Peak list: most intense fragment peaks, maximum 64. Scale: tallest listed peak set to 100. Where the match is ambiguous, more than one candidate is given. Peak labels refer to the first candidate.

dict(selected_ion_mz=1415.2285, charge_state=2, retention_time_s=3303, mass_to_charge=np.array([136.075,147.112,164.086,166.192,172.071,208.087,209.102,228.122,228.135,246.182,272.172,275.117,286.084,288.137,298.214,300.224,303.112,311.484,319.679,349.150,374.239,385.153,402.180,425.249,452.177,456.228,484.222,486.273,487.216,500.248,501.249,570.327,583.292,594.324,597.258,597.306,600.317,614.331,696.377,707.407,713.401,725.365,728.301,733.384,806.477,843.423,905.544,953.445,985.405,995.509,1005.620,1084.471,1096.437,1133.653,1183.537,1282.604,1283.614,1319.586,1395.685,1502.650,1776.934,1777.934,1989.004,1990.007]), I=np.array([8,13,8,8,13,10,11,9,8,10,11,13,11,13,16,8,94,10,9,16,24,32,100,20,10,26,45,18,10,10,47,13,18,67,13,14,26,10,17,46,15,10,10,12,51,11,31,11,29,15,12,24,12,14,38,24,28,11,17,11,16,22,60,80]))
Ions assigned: 147.112: y1, 246.182: y2, 374.239: y4, 594.324: y6, 707.407: y7, 806.477: y8, 905.544: y9, 1133.653: y11, 1776.934: y17, 1989.004: y19, 172.071: b2, 303.112: b3, 402.180: b4, 501.249: b5, 600.317: b6, 713.401: b7, 286.084: b3-NH3, 385.153: b4-NH3, 484.222: b5-NH3, 583.292: b6-NH3, 696.377: b7-NH3, 275.117: a3, 228.135: int(GAV), 288.137: int(GMV), 298.214: int(VVV), 349.150: int(GYGA), 597.258: int(PDGAQQ), 136.075: Y immonium, 1777.934: y17 isotope, 1990.007: y19 isotope
Possible identities:
1. NGMVVVLQPDGAQQMQEVVVIGYGAVK, 0.99
Molecular formula: C124H205N33O38S2
Calculated mass: 2828.4565 Da
Precursor error: -5.0 ppm
Matched intensity: 66%
Backbone bonds with an ion: 16 of 26
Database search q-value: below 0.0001
Residues the ladder does not order: N1-G2, P9-D10, G11-Q16, E17-V18, G22-Y23, G24-A25

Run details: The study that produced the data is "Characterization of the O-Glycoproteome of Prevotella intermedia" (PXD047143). Taxonomy: Prevotella intermedia ATCC 25611 = DSM 20706. Sample conditions: strain: ATCC 25611. The digesting enzyme was trypsin. Recorded on Orbitrap Fusion Lumos.